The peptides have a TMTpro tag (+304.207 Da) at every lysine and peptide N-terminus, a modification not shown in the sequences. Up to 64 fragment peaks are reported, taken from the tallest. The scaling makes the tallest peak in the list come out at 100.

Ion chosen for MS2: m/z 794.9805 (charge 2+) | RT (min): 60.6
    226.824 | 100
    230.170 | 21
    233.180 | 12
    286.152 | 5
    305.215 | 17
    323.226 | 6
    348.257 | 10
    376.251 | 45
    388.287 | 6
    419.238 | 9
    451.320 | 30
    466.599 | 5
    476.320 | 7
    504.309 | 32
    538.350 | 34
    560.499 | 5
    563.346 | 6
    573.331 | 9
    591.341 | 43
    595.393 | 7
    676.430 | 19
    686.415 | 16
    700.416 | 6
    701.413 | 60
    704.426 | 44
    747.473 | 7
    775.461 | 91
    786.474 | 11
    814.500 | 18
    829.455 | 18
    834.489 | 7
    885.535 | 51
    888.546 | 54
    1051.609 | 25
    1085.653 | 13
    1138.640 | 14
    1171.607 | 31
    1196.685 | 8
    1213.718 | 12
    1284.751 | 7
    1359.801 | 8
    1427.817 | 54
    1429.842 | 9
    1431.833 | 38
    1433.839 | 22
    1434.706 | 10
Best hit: AQSIAIYSK (secure, 99%)
PTMs: only the fixed ones; Intensity explained: 63%; Bond coverage: 8 of 8; Protein: HTH luxR-type domain-containing protein (Bd0093, Q6MRI6); Taxon: Bdellovibrio bacteriovorus; Precursor neutral mass: 1587.946 Da; Order not shown by the fragments: none
Peak assignments:
intact tag: 305.215
a1: 348.257
b1: 376.251
y1: 451.320
b2: 504.309
y2: 538.350
a3: 563.346
b3-H2O: 573.331
b3: 591.341
a4: 676.430
b4-H2O: 686.415
y3: 701.413
b4: 704.426
a5: 747.473
b5: 775.461
prec-NH3²⁺: 786.474
y4: 814.500
y5: 885.535
b6: 888.546
b7: 1051.609
y7: 1085.653
b8: 1138.640
y8-NH3: 1196.685
y8: 1213.718

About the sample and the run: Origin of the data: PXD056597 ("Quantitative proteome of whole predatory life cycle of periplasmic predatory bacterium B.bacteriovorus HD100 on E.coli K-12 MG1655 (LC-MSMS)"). Taxonomy: Bdellovibrio bacteriovorus HD100. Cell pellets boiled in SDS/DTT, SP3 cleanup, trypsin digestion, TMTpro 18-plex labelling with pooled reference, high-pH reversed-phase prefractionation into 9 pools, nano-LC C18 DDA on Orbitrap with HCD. Recorded for this sample: strain: HD100 and K-12 MG1655; material: cell pellet; genotype: wild type; medium: Ca/HEPES buffer. Digestion of the proteins employed trypsin. The spectra were recorded on Orbitrap Fusion Lumos.